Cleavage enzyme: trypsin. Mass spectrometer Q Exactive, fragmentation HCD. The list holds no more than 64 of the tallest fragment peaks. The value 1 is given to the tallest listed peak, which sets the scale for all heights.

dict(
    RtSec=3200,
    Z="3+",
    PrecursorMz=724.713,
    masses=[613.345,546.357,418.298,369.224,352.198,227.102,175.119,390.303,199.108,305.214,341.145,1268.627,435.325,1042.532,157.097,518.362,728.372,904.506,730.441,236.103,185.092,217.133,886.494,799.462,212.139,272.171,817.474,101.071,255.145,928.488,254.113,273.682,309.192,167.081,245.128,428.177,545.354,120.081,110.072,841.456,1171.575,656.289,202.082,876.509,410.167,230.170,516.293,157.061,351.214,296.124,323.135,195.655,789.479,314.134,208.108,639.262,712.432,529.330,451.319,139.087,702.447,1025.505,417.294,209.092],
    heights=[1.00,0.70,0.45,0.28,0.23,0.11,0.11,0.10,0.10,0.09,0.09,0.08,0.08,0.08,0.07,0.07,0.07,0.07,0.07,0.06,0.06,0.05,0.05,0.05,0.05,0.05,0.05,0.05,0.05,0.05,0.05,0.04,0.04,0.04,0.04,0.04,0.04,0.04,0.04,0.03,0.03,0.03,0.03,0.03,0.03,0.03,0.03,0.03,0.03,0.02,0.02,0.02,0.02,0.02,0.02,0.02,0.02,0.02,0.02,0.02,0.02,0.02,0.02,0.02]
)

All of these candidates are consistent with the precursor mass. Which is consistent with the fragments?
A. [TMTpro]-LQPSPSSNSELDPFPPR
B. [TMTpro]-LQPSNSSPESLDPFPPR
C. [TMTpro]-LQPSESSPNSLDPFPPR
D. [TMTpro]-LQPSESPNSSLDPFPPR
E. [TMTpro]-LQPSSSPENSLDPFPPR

Answer: E

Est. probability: 0.99
Fragment assignments: {"175.119": "y1 +R", "272.171": "y2 +P", "369.224": "y3 +P", "516.293": "y4 +F", "613.345": "y5 +P", "728.372": "y6 +D", "841.456": "y7 +L", "928.488": "y8 +S", "1042.532": "y9 +N", "1171.575": "y10 +E", "1268.627": "y11 +P", "418.298": "b1 +[TMTpro]-L", "546.357": "b2 +Q", "730.441": "b4 +PS", "817.474": "b5 +S", "904.506": "b6 +S", "255.145": "y2-NH3", "351.214": "y3-H2O", "352.198": "y3-NH3", "1025.505": "y9-NH3", "529.330": "b2-NH3", "712.432": "b4-H2O", "799.462": "b5-H2O", "886.494": "b6-H2O", "390.303": "a1", "518.362": "a2", "702.447": "a4", "789.479": "a5", "876.509": "a6", "157.097": "internal PS-CO", "167.081": "internal PS-H2O", "185.092": "internal PS", "199.108": "internal PE-CO", "202.082": "internal NS", "209.092": "internal PE-H2O", "217.133": "internal PF-CO", "227.102": "internal PE", "245.128": "internal PF", "296.124": "internal SPE-H2O", "314.134": "internal SPE", "323.135": "internal PEN-H2O", "341.145": "internal PEN", "428.177": "internal SPEN", "656.289": "internal PENSLD", "101.071": "immonium Q", "120.081": "immonium F", "305.214": "intact tag"}